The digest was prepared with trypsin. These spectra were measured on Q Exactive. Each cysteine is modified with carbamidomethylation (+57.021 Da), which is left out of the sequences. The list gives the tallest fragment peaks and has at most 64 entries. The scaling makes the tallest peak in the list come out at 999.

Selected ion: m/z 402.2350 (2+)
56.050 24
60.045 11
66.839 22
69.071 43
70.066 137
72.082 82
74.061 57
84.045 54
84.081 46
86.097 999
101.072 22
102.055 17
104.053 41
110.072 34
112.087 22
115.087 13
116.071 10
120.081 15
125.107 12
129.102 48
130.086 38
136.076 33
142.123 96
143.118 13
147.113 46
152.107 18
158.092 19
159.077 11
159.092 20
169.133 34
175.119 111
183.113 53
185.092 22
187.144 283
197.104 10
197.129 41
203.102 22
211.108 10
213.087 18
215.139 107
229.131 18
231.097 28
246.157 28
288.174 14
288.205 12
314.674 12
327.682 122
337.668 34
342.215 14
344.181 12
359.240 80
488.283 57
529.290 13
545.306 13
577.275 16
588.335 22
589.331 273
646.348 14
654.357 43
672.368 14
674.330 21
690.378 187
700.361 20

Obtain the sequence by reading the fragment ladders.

For precursor m/z 402.2350 and charge 2+: neutral mass 802.455 Da.

y-ion ladder, read starting at the C-terminus, from H2O plus a proton (19.018):
y1 175.119: +156.101 = R
y2 246.157: +71.038 = A
y3 359.240: +113.083 = L/I
y4 488.283: +129.043 = E
y5 589.331: +101.048 = T
y6 690.378: +101.047 = T
Last y -> MH+ (whole peptide): 113.08 = L/I

The peptide matched here is ITTELAR; its mass is calculated as 802.455 Da. The steps do not tell L from I, so the letters chosen there are not shown by the ladders.

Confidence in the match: 99%
Peak labels: 175.12 y1; 246.16 y2; 359.24 y3; 488.28 y4; 589.33 y5; 690.38 y6; 215.14 b2; 158.09 y1-NH3; 229.13 y2-NH3; 342.22 y3-NH3; 672.37 y6-H2O; 197.13 b2-H2O; 187.14 a2; 185.09 int. TT-H2O; 203.10 int. TT; 213.09 int. TE-H2O; 231.10 int. TE; 344.18 int. TEL; 74.06 immonium T; 84.05 immonium E-H2O; 86.10 immonium L/I; 102.06 immonium E; 112.09 immonium R-NH3